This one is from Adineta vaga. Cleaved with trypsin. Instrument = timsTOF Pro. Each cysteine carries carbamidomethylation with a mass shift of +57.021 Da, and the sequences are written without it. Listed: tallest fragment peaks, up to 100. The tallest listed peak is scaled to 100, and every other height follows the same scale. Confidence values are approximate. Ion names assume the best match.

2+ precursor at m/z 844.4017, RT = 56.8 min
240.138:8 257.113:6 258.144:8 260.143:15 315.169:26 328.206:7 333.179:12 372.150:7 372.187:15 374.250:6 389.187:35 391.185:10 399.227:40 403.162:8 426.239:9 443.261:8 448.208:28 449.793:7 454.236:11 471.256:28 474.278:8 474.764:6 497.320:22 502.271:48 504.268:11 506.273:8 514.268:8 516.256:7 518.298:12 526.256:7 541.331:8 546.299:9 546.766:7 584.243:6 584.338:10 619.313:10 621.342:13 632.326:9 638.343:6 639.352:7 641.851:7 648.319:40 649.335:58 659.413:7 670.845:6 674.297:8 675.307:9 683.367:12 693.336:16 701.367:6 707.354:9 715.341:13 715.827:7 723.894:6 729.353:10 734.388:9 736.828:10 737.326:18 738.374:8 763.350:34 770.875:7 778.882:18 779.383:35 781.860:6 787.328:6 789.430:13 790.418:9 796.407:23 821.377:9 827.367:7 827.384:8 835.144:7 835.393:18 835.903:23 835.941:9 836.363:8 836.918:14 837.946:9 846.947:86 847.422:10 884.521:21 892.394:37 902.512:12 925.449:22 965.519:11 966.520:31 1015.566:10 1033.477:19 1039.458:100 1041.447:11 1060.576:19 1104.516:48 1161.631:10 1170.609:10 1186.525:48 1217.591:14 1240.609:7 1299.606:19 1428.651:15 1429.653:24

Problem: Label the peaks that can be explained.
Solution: {"333.179": "y3 +EGK", "448.208": "y4 +D", "648.319": "y6 +SI", "763.350": "y7 +D", "892.394": "y8 +E", "1039.458": "y9 +F", "1186.525": "y10 +F", "1299.606": "y11 +L", "1428.651": "y12 +E", "778.882": "y13^2 +K", "260.143": "b2 +MK", "389.187": "b3 +E", "502.271": "b4 +L", "649.335": "b5 +F", "796.407": "b6 +F", "925.449": "b7 +E", "1240.609": "b10 +DSI", "315.169": "y3-H2O", "779.383": "b6-NH3", "474.278": "a4", "621.342": "a5", "835.393": "p-H2O^2", "518.298": "internal KELF", "1429.653": "y12 iso1"}

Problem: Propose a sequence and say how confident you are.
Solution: MKELFFEDSIDEGK
P(correct): 0.99